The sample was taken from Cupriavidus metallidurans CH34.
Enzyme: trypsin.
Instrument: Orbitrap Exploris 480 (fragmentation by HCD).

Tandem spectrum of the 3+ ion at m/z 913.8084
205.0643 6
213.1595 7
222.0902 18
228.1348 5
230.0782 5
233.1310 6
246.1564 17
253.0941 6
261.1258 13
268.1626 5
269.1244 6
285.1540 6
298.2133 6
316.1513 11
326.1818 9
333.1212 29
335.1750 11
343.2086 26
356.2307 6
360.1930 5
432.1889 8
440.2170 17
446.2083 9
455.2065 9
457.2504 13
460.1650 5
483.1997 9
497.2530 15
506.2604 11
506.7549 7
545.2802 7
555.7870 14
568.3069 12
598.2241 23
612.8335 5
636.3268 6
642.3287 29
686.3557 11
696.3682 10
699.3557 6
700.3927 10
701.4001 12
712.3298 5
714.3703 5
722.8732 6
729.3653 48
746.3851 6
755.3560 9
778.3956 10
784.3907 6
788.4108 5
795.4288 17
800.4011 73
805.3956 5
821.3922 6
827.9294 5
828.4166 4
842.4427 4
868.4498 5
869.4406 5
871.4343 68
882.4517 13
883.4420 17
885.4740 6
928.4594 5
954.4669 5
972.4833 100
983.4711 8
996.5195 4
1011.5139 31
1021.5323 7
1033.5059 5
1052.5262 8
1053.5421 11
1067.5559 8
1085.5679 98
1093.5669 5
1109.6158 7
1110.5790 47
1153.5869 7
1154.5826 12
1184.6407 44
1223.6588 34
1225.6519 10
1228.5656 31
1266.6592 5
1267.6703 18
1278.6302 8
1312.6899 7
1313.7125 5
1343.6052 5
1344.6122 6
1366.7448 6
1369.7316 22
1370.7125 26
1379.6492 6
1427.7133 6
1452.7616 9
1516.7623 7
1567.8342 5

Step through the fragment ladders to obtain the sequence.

The precursor ion (m/z 913.8084, charge 3+) has a neutral mass of 2738.403 Da.

y series, C-terminal residue first, counted from water plus a proton (19.018):
y2 246.1564: +227.1386 = possibly A + R, or L/I + N, or Q + V (order not shown)
y3 343.2086: +97.0522 = P
y4 457.2504: +114.0418 = N
y6 642.3287: +185.0783 = possibly A + N, or G + Q (order not shown)
y7 729.3653: +87.0366 = S
y8 800.4011: +71.0358 = A
y9 871.4343: +71.0332 = A
y10 972.4833: +101.0490 = T
y11 1085.5679: +113.0846 = L/I
y12 1184.6407: +99.0728 = V
y13 1312.6899: +128.0492 = Q
y15 1516.7623: +204.0724 = possibly F + G, or G + M(+15.99) (order not shown)
Gap between the last y ion and the whole peptide (MH+): 1222.65 = residues left unassigned

b ions, from the N-terminus, starting at a proton (1.007):
b ion 228.1348: +227.1275 = possibly A + R, or L/I + N, or Q + V (order not shown)
b ion 356.2307: +128.0959 = K
b ion 568.3069: +212.0762 = possibly D + P (order not shown)
b ion 696.3682: +128.0613 = Q
b ion 795.4288: +99.0606 = V
b ion 882.4517: +87.0229 = S
b ion 1011.5139: +129.0622 = E
b ion 1110.5790: +99.0651 = V
b ion 1223.6588: +113.0798 = L/I
b ion 1370.7125: +147.0537 = M(+15.99)

Between the cleavages of b 1370.7125 and y 1312.6899, by the precursor mass: 57.02 = G

Reading, N- to C-terminus: {227.1275}K{212.0762}QVSEVLM[Oxidation]GQVLTAAS{185.0783}NP{227.1386} (unresolved stretches are given as masses). L is written for L/I.

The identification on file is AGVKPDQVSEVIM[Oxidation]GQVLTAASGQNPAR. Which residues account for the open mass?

227.1275 = AGV (calculated 227.127)
212.0762 = PD (calculated 212.080)
185.0783 = GQ (calculated 185.080)
227.1386 = AR (calculated 227.138)
The whole peptide comes to 2738.402 Da, against 2738.403 measured.

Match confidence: 99%
Ions assigned: 246.1564 is y2; 343.2086 is y3; 457.2504 is y4; 642.3287 is y6; 729.3653 is y7; 800.4011 is y8; 871.4343 is y9; 972.4833 is y10; 1085.5679 is y11; 1184.6407 is y12; 1312.6899 is y13; 1369.7316 is y14; 1516.7623 is y15; 228.1348 is b3; 356.2307 is b4; 568.3069 is b6; 696.3682 is b7; 795.4288 is b8; 882.4517 is b9; 1011.5139 is b10; 506.2604 is b10++; 1110.5790 is b11; 555.7870 is b11++; 1223.6588 is b12; 1370.7125 is b13; 1427.7133 is b14; 714.3703 is b14++; 778.3956 is b15++; 827.9294 is b16++; 326.1818 is y3-NH3; 440.2170 is y4-NH3; 712.3298 is y7-NH3; 954.4669 is y10-H2O; 1067.5559 is y11-H2O; 1452.7616 is y15-CH4SO; 497.2530 is b10-H2O++; 1093.5669 is b11-NH3; 205.0643 is int. M[Oxidation]G; 213.1595 is int. VI; 233.1310 is int. IM[Oxidation]-CO; 261.1258 is int. IM[Oxidation]; 285.1540 is int. GQV; 316.1513 is int. VSE; 333.1212 is int. M[Oxidation]GQ; 360.1930 is int. VIM[Oxidation]; 432.1889 is int. M[Oxidation]GQV; 446.2083 is int. IM[Oxidation]GQ